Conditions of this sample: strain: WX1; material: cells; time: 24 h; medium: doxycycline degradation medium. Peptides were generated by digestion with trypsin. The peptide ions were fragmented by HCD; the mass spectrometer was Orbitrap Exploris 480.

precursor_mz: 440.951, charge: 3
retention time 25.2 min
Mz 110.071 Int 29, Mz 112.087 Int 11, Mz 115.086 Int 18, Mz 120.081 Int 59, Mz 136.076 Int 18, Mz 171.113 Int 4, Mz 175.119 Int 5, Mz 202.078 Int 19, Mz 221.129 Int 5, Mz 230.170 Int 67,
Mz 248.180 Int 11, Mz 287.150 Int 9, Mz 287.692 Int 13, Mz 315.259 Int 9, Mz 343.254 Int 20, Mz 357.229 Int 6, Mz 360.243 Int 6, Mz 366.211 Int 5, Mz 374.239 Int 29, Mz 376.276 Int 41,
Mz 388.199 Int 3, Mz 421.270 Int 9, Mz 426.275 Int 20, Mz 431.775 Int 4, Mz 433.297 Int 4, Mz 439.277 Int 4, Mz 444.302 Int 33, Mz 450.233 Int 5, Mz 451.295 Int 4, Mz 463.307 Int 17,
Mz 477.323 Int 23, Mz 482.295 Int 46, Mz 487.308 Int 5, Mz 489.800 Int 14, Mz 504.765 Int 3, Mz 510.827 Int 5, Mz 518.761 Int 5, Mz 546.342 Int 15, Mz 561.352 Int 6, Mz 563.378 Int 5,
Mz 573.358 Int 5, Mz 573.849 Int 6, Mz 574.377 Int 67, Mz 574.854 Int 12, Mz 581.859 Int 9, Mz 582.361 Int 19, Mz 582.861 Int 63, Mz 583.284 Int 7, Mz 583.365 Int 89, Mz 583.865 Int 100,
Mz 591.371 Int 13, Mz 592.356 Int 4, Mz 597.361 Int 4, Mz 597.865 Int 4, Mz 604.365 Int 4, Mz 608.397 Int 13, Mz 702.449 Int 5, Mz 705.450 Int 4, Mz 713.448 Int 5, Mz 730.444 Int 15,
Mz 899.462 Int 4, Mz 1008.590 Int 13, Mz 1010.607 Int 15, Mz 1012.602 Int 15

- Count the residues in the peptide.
  7 residues long.

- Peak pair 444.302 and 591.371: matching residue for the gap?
  Observed difference: 147.069. Matching residue: phenylalanine (F). Residue mass: 147.068.

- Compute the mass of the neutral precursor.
  The value is 1319.831 Da, the product of (m/z − 1.00728) and 3.

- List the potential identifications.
  (tmt)-ITFRPTK(tmt) (99%)

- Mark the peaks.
  112.087 = imm. R-NH3, 120.081 = imm. F, 230.170 = intact tag, 287.692 = y3++, 315.259 = a1, 343.254 = b1, 357.229 = y4-NH3++, 374.239 = b4++, 376.276 = y1, 439.277 = y5++, 444.302 = b2, 477.323 = y2, 489.800 = y6++, 563.378 = a3, 573.358 = b3-H2O, 574.377 = y3, 591.371 = b3, 713.448 = y4-NH3, 730.444 = b4-NH3

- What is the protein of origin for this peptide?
  TonB-dependent siderophore receptor (EU348_19685, A0A411DSC4, Chryseobacterium indologenes), residues 227 to 233; the same sequence is also encoded elsewhere (other genes: 1).

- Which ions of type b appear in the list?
  b1, b2, b3 and b4.

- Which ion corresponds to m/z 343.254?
  m/z 343.254: b1, the first residue (I), charge 1+.